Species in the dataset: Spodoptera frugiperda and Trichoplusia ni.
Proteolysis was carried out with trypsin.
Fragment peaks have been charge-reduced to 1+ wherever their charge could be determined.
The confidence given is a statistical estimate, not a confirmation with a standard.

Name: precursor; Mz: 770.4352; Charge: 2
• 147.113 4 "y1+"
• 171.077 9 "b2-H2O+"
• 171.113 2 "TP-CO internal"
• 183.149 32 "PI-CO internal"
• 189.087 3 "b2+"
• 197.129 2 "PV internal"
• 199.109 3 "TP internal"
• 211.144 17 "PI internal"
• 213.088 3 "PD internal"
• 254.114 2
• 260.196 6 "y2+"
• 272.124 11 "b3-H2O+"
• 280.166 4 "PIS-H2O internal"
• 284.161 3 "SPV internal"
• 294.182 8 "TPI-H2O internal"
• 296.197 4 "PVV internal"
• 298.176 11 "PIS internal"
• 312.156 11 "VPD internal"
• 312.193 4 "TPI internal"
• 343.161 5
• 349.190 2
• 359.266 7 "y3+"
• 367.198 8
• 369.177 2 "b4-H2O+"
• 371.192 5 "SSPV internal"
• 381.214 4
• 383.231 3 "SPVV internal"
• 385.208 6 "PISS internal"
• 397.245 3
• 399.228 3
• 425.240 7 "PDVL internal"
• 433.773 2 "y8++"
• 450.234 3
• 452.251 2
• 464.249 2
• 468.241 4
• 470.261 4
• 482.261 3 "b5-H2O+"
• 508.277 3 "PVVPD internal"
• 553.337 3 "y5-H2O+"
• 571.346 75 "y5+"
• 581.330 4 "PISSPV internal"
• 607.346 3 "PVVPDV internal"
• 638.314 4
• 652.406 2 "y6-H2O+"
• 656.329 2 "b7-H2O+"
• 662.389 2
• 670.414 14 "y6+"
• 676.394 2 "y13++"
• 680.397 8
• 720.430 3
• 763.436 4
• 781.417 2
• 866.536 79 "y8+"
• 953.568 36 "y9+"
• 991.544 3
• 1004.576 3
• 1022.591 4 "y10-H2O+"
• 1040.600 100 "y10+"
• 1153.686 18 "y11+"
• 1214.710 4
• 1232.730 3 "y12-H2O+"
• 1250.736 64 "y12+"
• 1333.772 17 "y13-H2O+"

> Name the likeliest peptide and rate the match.
TSTPISSPVVPDVLK, probability 99%

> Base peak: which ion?
m/z: 1040.600 | Ion: y10+ | Description: the last 10 residues (SSPVVPDVLK), charge 1+

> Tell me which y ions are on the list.
y1, y2, y3, y5, y6, y8, y9, y10, y11, y12 and y13.

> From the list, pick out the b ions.
b2.

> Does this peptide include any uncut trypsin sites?
None present.